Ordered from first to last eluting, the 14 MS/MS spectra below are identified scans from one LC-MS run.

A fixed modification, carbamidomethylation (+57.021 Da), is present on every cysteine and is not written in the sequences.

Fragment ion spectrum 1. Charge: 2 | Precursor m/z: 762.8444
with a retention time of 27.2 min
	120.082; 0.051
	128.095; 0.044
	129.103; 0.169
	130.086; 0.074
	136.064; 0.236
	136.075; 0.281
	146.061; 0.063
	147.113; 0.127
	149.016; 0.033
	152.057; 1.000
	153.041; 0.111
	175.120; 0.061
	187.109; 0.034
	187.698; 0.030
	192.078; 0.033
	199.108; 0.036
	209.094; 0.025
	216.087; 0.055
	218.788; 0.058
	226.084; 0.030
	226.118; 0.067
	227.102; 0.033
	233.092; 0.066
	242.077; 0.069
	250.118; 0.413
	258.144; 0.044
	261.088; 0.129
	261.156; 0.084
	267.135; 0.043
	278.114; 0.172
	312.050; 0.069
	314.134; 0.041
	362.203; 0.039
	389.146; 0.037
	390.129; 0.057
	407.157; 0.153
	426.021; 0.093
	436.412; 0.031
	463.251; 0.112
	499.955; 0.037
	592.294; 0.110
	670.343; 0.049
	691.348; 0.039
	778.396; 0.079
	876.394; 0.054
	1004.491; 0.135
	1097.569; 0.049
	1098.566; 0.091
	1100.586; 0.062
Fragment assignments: y1 147.113; y3 362.203; y4 463.251; y5 592.294; y7 778.396; y9 1004.491; b2 278.114; b3 407.157; y1-H2O 129.103; y1-NH3 130.086; y2-NH3 258.144; b2-NH3 261.088; b3-H2O 389.146; b3-NH3 390.129; a2 250.118; internal PES 314.134; imm Y 136.075
Matches:
#1 NYENPESVETSQK (confident)
Backbone bonds with an ion: 8 of 12
Source protein: Inositol-1-monophosphatase (suhB, B4EZV1)
Precursor neutral mass: 1523.674 Da
Residues the ladder does not order: N1-Y2, P5-E6, S7-V8, S11-Q12

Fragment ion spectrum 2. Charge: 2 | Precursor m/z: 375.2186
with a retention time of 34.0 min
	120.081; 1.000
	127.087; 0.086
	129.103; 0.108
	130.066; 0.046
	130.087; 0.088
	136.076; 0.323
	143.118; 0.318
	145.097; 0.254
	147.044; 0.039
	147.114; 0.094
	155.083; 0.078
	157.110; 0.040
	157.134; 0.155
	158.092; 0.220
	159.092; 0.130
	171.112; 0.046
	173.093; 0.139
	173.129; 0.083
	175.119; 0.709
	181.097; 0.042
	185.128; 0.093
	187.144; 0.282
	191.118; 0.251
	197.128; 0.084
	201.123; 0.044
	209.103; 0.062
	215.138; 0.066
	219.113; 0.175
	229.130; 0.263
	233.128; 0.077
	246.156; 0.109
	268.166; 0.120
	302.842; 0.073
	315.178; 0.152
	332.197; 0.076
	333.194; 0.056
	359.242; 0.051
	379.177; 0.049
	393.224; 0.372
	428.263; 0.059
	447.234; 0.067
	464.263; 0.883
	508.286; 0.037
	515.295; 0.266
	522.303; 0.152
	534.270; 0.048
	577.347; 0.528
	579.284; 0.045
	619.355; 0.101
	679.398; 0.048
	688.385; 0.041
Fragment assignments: y1 175.119; y2 246.156; y3 393.224; y4 464.263; y5 577.347; b2 173.093; y1-H2O 157.110; y1-NH3 158.092; y2-NH3 229.130; y4-NH3 447.234; b2-H2O 155.083; b3-H2O 268.166; a2 145.097; internal LA-CO 157.134; internal LA 185.128; internal TL-CO 187.144; internal AF-CO 191.118; internal TL-H2O 197.128; internal TL 215.138; internal AF 219.113; internal LAF 332.197; imm F 120.081
Matches:
#1 ATLAFAR (confident)
Backbone bonds with an ion: 5 of 6
Source protein: Protein translocase subunit SecE (secE, B4EYV5)
Precursor neutral mass: 748.423 Da
Residues the ladder does not order: A1-T2

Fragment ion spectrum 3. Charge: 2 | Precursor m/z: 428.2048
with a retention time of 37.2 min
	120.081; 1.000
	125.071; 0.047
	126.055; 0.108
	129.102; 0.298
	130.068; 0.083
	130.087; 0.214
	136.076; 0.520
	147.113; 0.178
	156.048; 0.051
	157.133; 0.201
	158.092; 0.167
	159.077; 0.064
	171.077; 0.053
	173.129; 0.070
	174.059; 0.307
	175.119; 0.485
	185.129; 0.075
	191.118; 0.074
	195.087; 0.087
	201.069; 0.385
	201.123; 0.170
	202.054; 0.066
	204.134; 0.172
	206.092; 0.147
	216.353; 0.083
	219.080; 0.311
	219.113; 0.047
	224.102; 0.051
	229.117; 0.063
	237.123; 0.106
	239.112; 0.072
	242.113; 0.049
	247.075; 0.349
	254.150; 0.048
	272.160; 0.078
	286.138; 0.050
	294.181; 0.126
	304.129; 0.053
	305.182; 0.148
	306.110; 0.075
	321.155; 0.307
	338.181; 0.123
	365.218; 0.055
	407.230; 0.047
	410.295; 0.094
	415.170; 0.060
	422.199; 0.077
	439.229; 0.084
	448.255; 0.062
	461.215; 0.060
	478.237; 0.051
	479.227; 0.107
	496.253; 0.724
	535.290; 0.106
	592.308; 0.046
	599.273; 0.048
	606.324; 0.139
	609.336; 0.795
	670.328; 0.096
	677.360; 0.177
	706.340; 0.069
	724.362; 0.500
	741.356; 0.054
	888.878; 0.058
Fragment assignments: y1 175.119; y2 338.181; y3 439.229; y4 496.253; y5 609.336; y6 724.362; b2 247.075; y1-NH3 158.092; y2-NH3 321.155; y3-NH3 422.199; y4-H2O 478.237; y4-NH3 479.227; y5-NH3 592.308; a2 219.080; internal GT 159.077; internal DL-CO 201.123; internal DL 229.117; internal LGT-H2O 254.150; internal LGT 272.160; internal DLG 286.138; imm Y 136.076
Matches:
#1 MDLGTYR (confident)
Backbone bonds with an ion: 6 of 6
Source protein: Small ribosomal subunit protein uS13 (rpsM, B4F1K6)
Precursor neutral mass: 854.395 Da
Residues the ladder does not order: none

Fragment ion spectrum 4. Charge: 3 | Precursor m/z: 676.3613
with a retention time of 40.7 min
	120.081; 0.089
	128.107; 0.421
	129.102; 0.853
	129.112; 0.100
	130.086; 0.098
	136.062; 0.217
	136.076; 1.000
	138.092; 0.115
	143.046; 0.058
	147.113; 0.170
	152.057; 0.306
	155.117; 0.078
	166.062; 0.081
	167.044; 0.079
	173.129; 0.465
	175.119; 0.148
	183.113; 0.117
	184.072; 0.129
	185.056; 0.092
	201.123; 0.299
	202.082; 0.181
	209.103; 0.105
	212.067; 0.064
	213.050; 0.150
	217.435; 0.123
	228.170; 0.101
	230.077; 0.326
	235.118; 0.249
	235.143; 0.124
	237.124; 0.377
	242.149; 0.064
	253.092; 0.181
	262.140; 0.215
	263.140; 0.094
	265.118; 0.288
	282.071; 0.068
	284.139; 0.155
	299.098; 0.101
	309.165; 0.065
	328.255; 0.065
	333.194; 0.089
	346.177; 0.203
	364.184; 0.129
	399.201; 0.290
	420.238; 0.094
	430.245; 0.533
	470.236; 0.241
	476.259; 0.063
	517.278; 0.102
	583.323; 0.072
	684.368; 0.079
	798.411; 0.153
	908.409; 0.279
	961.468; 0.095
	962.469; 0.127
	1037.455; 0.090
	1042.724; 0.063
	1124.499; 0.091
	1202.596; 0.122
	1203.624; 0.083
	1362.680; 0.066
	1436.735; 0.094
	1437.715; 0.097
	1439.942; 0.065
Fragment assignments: y1 147.113; y2 262.140; y3 399.201; y4 470.236; y5 583.323; y6 684.368; y7 798.411; y8 961.468; y11 1202.596; y13 1436.735; b2 201.123; b3 364.184; y1-H2O 129.102; y1-NH3 130.086; b2-H2O 183.113; b3-H2O 346.177; a2 173.129; internal GAL 242.149; internal KPHG 420.238; internal PHGAL 476.259; imm Y 136.076
Matches:
#1 VTYVKPHGALYNTIAHDK (confident)
Backbone bonds with an ion: 12 of 17
Source protein: 5-oxoprolinase subunit A (pxpA, B4EWE9)
Precursor neutral mass: 2026.062 Da
Residues the ladder does not order: V1-T2, V4-K5, P6-H7, G8-L10

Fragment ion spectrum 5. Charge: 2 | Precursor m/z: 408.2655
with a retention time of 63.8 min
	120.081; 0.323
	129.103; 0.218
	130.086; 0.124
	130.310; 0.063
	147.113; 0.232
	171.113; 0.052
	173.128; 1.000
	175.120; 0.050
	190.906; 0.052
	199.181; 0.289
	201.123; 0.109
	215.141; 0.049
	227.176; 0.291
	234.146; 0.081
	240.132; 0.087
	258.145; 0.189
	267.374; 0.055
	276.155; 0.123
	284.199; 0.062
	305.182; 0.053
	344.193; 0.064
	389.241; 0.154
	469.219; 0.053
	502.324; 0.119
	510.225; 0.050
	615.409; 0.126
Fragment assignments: y1 147.113; y2 276.155; y3 389.241; y4 502.324; y5 615.409; b2 201.123; y1-H2O 129.103; y1-NH3 130.086; y2-H2O 258.145; a2 173.128; internal LL-CO 199.181; internal LL 227.176
Matches:
#1 SLLLLEK (confident)
Backbone bonds with an ion: 5 of 6
Source protein: Lipoprotein (metQ, B4F246)
Precursor neutral mass: 814.516 Da
Residues the ladder does not order: S1-L2

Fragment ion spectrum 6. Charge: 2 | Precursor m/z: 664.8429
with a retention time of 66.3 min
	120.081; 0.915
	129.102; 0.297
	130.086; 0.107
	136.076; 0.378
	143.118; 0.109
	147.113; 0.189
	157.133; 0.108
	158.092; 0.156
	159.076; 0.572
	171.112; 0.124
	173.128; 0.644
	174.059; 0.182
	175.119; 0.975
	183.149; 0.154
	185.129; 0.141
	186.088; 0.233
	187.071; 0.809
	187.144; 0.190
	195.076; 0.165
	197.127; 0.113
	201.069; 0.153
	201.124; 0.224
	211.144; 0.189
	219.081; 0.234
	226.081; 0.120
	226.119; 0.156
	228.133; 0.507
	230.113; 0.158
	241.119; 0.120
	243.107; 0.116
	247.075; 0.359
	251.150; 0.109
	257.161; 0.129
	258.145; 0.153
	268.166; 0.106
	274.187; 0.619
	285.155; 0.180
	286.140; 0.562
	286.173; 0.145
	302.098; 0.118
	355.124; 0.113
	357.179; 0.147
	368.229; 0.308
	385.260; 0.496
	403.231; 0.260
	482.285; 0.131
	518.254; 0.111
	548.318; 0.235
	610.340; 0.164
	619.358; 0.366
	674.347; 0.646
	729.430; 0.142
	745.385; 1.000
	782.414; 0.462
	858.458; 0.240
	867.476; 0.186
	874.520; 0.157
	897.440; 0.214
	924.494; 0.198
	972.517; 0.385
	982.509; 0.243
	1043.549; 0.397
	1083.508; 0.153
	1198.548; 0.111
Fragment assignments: y1 175.119; y2 274.187; y3 403.231; y4 518.254; y6 674.347; y7 745.385; y9 972.517; y10 1043.549; b2 187.071; b3 286.140; b4 357.179; y1-NH3 158.092; y2-NH3 257.161; a2 159.076; a3 258.145; internal AV-CO 143.118; internal IA-CO 157.133; internal AV 171.112; internal IA 185.129; internal AN 186.088; internal NI 228.133; internal VAN 285.155
Matches:
#1 DAVANIAGVDEVR (confident)
Backbone bonds with an ion: 9 of 12
Source protein: Cell division protein FtsX (ftsX, B4EX06)
Precursor neutral mass: 1327.671 Da
Residues the ladder does not order: D1-A2, N5-I6, G8-V9
Probable second peptide in the scan: MDADDYAYPIR (2+), giving b2 247.075; y4 548.318; y5 619.358; y6 782.414; y9 1083.508

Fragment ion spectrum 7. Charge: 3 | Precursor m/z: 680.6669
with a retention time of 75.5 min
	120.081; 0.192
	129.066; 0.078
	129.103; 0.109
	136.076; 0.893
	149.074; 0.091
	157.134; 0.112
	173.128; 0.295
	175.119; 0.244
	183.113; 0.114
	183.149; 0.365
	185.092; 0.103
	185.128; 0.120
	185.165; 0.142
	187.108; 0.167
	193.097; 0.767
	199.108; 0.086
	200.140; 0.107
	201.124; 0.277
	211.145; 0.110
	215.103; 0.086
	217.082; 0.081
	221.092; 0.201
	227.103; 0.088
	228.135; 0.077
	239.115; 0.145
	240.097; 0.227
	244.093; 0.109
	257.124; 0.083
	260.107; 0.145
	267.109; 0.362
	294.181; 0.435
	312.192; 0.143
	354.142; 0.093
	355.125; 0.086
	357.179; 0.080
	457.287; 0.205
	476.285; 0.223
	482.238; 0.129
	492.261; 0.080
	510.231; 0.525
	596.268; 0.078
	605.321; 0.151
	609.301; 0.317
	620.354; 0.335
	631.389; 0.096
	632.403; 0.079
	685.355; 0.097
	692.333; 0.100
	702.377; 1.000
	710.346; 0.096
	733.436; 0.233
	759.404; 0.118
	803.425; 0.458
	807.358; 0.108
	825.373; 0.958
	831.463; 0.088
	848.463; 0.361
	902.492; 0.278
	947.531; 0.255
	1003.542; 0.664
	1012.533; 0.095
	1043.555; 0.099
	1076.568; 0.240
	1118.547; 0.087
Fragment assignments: y4 457.287; y5 620.354; y6 733.436; y7 848.463; y8 947.531; y9 1076.568; b2 221.092; y1-H2O 129.103; a2 193.097; internal ENI 357.179; imm Y 136.076
Matches:
#1 GYMQQENIEVDIYGRPK (probable)
Backbone bonds with an ion: 7 of 16
Source protein: GTP pyrophosphokinase (relA, B4EUF3)
Precursor neutral mass: 2038.979 Da
Residues the ladder does not order: G1-Y2, M3-I8, G14-K17
Probable second peptide in the scan: HESGVVTDPITVTPETSLR (3+), giving y1 175.119; b2 267.109; b3 354.142; y4 476.285; b5 510.231; y5 605.321; b6 609.301; y6 702.377; b7 710.346; y7 803.425; b8 825.373; y8 902.492; y9 1003.542

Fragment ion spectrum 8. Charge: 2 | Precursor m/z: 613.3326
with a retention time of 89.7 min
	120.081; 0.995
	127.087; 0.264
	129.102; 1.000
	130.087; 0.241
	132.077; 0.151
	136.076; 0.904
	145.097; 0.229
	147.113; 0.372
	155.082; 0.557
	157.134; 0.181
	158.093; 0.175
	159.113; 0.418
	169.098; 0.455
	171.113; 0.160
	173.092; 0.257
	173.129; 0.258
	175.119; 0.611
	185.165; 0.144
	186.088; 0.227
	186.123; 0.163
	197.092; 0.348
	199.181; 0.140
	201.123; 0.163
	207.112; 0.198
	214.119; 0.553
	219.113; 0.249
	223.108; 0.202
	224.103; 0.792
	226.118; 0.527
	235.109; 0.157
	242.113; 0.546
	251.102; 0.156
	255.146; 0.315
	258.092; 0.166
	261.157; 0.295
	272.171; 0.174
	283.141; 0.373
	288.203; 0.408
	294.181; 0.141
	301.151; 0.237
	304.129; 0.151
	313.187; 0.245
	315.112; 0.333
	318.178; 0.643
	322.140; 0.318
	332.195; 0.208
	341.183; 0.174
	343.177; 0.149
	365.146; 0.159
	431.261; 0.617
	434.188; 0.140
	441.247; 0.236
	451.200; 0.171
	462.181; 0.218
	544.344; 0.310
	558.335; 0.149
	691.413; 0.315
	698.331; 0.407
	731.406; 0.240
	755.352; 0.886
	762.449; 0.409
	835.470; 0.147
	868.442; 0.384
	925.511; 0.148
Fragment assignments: y1 147.113; y2 261.157; y3 318.178; y4 431.261; y5 544.344; y6 691.413; y7 762.449; y8 925.511; b2 214.119; b3 301.151; y1-H2O 129.102; y1-NH3 130.087; b2-NH3 197.092; b3-H2O 283.141; a2 186.123; internal SYA-H2O 304.129; internal SYA 322.140; internal AFL 332.195; internal NSY 365.146; imm F 120.081; imm Y 136.076
Matches:
#1 VNSYAFLLGNK (confident)
Backbone bonds with an ion: 9 of 10
Source protein: Subunit of cysteine desulfurase activator complex (sufD, B4EX48)
Precursor neutral mass: 1224.651 Da
Residues the ladder does not order: V1-N2

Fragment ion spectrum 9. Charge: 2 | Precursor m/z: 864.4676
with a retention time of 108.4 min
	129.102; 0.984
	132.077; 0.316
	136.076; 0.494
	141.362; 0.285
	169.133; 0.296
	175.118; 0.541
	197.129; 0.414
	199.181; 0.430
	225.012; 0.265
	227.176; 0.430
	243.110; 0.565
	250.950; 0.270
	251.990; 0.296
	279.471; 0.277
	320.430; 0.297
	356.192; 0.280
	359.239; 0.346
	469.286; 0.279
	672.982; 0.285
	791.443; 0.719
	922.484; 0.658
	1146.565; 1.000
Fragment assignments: y1 175.118; y3 359.239; y7 791.443; y8 922.484; y10 1146.565; b2 227.176; a2 199.181; internal NQ 243.110; internal INQ 356.192
Matches:
#1 IINQLSHMGFVEAIR (probable)
Backbone bonds with an ion: 6 of 14
Source protein: HTH-type transcriptional repressor NsrR (nsrR, B4F272)
Precursor neutral mass: 1726.921 Da
Residues the ladder does not order: N3-L5, S6-H7, G9-E12, A13-I14

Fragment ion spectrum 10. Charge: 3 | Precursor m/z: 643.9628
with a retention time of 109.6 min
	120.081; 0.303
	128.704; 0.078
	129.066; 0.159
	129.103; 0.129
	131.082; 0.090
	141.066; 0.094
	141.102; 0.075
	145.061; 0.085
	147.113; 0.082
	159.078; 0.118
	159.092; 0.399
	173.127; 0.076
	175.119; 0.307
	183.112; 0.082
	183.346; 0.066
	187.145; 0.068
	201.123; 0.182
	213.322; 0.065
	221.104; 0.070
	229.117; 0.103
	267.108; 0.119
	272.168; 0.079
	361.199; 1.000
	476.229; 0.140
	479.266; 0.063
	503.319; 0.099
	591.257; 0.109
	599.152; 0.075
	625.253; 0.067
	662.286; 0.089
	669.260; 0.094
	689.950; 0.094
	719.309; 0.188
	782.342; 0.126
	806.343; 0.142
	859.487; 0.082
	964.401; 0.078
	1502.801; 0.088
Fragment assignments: y1 175.119; y2 361.199; y3 476.229; y4 591.257; y5 662.286; y6 719.309; y7 806.343; y9 964.401; b2 229.117; b6 782.342; a2 201.123; internal AG 129.066; internal GT-CO 131.082; internal GT-H2O 141.066; internal SG 145.061; internal GT 159.078; internal EH 267.108; imm W 159.092
Matches:
#1 IDWEHTIAGTSGADDWR (confident)
Backbone bonds with an ion: 10 of 16
Source protein: Hcp family type VI secretion system effector (hcp, B4EUE3)
Precursor neutral mass: 1928.867 Da
Residues the ladder does not order: I1-D2, W3-T6, I7-A8, G9-T10

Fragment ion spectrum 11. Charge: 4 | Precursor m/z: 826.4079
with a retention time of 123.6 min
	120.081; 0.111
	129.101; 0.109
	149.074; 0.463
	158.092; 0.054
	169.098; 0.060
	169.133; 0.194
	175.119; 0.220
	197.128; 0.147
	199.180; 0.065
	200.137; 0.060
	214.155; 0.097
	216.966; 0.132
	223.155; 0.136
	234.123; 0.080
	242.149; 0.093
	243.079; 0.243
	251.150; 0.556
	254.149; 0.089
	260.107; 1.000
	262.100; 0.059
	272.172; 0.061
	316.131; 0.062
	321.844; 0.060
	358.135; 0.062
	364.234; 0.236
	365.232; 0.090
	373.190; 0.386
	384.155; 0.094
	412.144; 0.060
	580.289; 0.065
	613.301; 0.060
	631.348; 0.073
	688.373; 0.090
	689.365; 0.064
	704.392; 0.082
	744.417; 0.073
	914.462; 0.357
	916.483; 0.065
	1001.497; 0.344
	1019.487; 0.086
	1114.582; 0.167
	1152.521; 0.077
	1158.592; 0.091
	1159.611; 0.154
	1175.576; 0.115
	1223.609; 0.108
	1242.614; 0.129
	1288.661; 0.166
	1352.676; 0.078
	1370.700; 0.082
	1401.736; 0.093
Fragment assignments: y1 175.119; y6 688.373; y8 914.462; y9 1001.497; y10 1114.582; y12 1370.700; b2 260.107; b3 373.190; y1-NH3 158.092; y12-H2O 1352.676; b2-NH3 243.079; internal AP 169.098; internal PV-CO 169.133; internal PV 197.128; internal QL-CO 214.155; internal QL 242.149; internal PVG 254.149; internal EW 316.131; imm F 120.081
Matches:
#1 MQLAPVGTQAHEWFQAHQQISPELANSQR (probable)
Backbone bonds with an ion: 8 of 28
Source protein: Nicotinate phosphoribosyltransferase (pncB, B4EVC0)
Precursor neutral mass: 3301.602 Da
Residues the ladder does not order: M1-Q2, A4-H17, P22-E23, L24-Q28

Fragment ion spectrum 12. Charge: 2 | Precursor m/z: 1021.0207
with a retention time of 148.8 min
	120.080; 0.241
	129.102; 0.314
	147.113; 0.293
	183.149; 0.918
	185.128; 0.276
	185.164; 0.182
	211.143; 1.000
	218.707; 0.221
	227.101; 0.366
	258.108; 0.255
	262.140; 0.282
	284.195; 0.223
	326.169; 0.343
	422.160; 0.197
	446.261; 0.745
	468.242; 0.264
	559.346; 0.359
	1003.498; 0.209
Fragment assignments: y1 147.113; y2 262.140; y4 446.261; y5 559.346; b3 258.108; b5 468.242; y1-H2O 129.102
Matches:
#1 AGEPLVQLDDSDEILALDK (probable)
Backbone bonds with an ion: 6 of 18
Source protein: Multidrug resistance protein A (emrA, B4EUY4)
Precursor neutral mass: 2040.027 Da
Residues the ladder does not order: A1-E3, P4-L5, V6-I14, A16-L17

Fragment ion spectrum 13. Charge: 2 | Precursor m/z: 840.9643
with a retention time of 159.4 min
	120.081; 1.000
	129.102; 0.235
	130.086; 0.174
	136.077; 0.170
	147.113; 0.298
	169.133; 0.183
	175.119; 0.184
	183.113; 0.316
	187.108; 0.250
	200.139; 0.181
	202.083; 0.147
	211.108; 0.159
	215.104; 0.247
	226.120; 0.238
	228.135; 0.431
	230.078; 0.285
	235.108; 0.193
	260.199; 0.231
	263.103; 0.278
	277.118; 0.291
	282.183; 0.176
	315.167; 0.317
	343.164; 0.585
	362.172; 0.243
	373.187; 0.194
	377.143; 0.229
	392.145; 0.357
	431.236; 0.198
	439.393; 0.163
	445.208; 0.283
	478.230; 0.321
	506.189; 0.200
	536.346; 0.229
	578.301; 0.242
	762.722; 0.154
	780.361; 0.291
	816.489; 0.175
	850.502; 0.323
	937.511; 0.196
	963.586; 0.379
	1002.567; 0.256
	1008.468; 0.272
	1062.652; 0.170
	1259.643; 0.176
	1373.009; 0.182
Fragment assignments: y1 147.113; y2 260.199; y4 536.346; y7 850.502; y8 963.586; y9 1062.652; b2 228.135; b3 343.164; y1-H2O 129.102; y1-NH3 130.086; b2-NH3 211.108; a2 200.139; a3 315.167; internal NDF 377.143; internal DFE 392.145; internal SVQY 478.230; internal NDFE 506.189; imm F 120.081; imm Y 136.077
Matches:
#1 INDFEVLSVQYILK (confident)
Backbone bonds with an ion: 8 of 13
Source protein: Probable protease (sohB, B4EW27)
Precursor neutral mass: 1679.914 Da
Residues the ladder does not order: I1-N2, F4-E5, S8-Q10, Y11-I12

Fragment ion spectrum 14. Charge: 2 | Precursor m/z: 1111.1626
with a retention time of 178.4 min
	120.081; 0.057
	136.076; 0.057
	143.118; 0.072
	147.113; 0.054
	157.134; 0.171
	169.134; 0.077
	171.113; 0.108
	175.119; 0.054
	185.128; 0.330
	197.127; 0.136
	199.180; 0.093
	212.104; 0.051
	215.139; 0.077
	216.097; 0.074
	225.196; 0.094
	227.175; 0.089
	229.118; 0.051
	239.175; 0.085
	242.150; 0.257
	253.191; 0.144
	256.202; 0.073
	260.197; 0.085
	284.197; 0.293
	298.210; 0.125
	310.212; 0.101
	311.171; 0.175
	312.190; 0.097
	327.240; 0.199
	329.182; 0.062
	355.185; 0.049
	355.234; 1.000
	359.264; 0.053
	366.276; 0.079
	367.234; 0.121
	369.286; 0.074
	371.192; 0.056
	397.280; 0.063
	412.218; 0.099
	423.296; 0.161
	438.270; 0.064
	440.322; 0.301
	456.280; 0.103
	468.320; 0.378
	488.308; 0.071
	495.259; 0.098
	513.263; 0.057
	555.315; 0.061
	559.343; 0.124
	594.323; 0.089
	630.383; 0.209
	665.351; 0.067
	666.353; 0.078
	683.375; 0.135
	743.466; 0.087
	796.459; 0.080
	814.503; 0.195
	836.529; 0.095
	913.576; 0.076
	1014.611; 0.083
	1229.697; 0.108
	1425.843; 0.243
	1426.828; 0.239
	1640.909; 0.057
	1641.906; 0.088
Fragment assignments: y1 147.113; y2 260.197; y3 359.264; y4 488.308; y5 559.343; y6 630.383; y7 743.466; y8 814.503; y9 913.576; y10 1014.611; y12 1229.697; y14 1425.843; y16 1640.909; b2 185.128; b3 298.210; b4 355.234; b5 468.320; a2 157.134; a4 327.240; a5 440.322; internal IG-CO 143.118; internal PV-CO 169.134; internal IG 171.113; internal PV 197.127; internal LI-CO 199.180; internal NP 212.104; internal IT 215.139; internal TN 216.097; internal LI 227.175; internal EV 229.118; internal LIG 284.197; internal NPV 311.171; internal ITN 329.182; internal AAEV 371.192; internal LIGI 397.280; internal TNPV 412.218; internal PVNTT 513.263; y16 isotope 1641.906
Matches:
#1 ALIGIITNPVNTTVAIAAEVLK (confident)
Backbone bonds with an ion: 17 of 21
Source protein: Malate dehydrogenase (mdh, B4F2A1)
Precursor neutral mass: 2220.311 Da
Residues the ladder does not order: A1-L2, T7-N8, P9-V10, N11-T12

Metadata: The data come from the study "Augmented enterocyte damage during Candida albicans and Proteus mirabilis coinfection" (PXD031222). The study covers Candida albicans and Proteus mirabilis HI4320. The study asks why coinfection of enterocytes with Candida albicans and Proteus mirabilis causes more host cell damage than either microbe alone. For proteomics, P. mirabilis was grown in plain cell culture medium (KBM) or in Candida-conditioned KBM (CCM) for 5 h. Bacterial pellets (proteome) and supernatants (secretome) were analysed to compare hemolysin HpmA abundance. The sample: strain: HI4320; medium: KBM cell culture medium; treatment: none (unconditioned medium); time: 5 h. Peptides were produced with trypsin as the protease. These spectra were measured on Q Exactive HF.